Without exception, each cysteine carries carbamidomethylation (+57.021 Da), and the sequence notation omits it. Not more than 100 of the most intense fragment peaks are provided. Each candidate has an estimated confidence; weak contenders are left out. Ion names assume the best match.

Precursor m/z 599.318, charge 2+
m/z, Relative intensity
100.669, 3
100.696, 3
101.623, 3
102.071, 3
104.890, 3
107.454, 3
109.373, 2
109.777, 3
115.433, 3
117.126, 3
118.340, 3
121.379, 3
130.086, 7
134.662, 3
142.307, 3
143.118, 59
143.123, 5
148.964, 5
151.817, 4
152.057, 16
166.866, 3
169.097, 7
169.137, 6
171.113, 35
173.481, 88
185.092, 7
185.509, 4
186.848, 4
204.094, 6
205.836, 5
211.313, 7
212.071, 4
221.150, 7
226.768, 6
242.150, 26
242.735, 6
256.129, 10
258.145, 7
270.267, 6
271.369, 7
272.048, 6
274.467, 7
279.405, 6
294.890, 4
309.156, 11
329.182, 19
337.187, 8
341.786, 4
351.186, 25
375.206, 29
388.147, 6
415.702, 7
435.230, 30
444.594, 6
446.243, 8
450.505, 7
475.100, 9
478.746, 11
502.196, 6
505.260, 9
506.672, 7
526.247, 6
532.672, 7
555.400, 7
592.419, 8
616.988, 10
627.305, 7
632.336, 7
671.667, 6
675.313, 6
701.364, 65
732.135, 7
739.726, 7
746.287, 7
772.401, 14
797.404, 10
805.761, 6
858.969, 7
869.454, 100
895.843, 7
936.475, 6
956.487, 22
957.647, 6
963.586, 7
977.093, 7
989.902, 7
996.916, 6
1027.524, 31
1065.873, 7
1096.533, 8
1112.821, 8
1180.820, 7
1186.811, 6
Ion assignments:
  869.454 y9
  701.364 y7
  143.118 a2
  171.113 b2
  1027.524 y11
  435.230 y9 2+
  375.206 y3
  242.150 b3
  351.186 y7 2+
  956.487 y10
  329.182 b4
  772.401 y8
  478.746 y10 2+
  256.129 internal-ASP
  505.260 y11-H2O 2+
  446.243 y4
  337.187 internal-PAPA
  258.145 internal-VAS
  169.097 internal-PA
  130.086 y1-NH3
  185.092 internal-SP
Peptide: AVASPAPASAPMK [0.99]
Elemental formula: C52H88N14O16S
Share of listed intensity explained: 51%
Cleavages seen: 7 of 12
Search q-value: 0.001
Protein: Probable N-acetyl-gamma-glutamyl-phosphate reductase, chloroplastic (CHLRE_03g146187v5, A8J2X6)
Organism: Chlamydomonas reinhardtii

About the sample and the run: The sample originates from Chlamydomonas reinhardtii. The sample: material: soluble secretome of mating gametes; extract: SDS-PAGE gel slice, tryptic digest. Protein cleavage by trypsin. MS instrument: Orbitrap Fusion | fragmentation: HCD.